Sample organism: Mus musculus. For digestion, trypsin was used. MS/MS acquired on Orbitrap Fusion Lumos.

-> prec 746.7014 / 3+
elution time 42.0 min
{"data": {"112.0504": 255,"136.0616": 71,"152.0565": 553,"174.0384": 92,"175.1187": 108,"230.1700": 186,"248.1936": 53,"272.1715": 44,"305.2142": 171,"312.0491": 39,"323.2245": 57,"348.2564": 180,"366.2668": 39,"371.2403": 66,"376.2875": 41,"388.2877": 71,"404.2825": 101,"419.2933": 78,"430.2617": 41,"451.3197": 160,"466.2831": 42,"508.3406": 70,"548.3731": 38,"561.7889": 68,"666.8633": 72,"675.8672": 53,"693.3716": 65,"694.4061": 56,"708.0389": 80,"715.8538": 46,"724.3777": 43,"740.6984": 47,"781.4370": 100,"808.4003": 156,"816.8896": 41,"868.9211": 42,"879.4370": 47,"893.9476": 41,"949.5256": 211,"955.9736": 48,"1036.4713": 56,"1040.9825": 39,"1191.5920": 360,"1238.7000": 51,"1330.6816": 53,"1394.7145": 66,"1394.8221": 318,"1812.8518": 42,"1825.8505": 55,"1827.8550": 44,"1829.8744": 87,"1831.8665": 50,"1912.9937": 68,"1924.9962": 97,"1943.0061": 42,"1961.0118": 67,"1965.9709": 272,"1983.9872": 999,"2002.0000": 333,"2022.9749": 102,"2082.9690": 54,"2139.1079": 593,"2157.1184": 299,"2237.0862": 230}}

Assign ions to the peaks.
451.3197 = y1+; 508.3406 = y2+; 694.4061 = y4+; 781.4370 = y5+; 949.5256 = y7+; 715.8538 = y11++; 404.2825 = b1+; 693.3716 = b4+; 808.4003 = b5+; 879.4370 = b6+; 561.7889 = b8++; 666.8633 = y11-H3PO4++; 724.3777 = y12-H3PO4++; 868.9211 = y15-H3PO4++; 1191.5920 = b9-H3PO4+; 816.8896 = b14-H3PO4++; 376.2875 = a1+; 740.6984 = p-H2O+++; 305.2142 = cleaved tag

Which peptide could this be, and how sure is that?
(+304.21)-VSSDDASRS(+79.97)PASGEGK(+304.21)
Certainty: secure, 98%
Lower-ranked matches: none